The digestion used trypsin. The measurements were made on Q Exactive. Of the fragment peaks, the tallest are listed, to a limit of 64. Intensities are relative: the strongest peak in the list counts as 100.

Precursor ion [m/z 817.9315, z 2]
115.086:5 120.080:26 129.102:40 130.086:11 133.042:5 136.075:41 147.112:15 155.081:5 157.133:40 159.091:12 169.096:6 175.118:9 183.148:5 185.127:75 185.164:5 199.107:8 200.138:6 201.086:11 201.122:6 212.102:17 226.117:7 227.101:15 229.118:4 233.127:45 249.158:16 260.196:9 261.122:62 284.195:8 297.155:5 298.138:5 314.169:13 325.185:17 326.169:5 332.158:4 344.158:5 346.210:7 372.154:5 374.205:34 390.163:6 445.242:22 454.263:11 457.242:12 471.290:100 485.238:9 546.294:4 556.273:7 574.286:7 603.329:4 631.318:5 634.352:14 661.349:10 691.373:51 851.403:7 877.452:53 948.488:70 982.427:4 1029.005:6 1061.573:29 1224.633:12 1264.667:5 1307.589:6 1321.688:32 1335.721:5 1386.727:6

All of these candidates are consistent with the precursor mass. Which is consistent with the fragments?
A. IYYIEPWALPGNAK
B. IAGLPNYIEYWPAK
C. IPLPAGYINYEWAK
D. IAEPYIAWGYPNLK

Chosen: D (IAEPYIAWGYPNLK).

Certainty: confident
Assignments: y1-H2O+ at 129.102; y1-NH3+ at 130.086; imm Y at 136.075; y1+ at 147.112; a2+ at 157.133; imm W at 159.091; b2+ at 185.127; int(EP-CO) at 199.107; int(AE) at 201.086; int(PN) at 212.102; int(EP) at 227.101; int(PY-CO) at 233.127; y2+ at 260.196; int(PY) at 261.122; int(AEP) at 298.138; b3+ at 314.169; int(PNL) at 325.185; int(EPY-H2O) at 372.154; int(PYI) at 374.205; int(EPY) at 390.163; int(PYIA) at 445.242; y4-NH3+ at 454.263; y4+ at 471.290; b5-H2O+ at 556.273; b5+ at 574.286; int(PYIAW) at 631.318; y5+ at 634.352; y11++ at 661.349; y6+ at 691.373; y7+ at 877.452; y8+ at 948.488; y9+ at 1061.573; y10+ at 1224.633; y11+ at 1321.688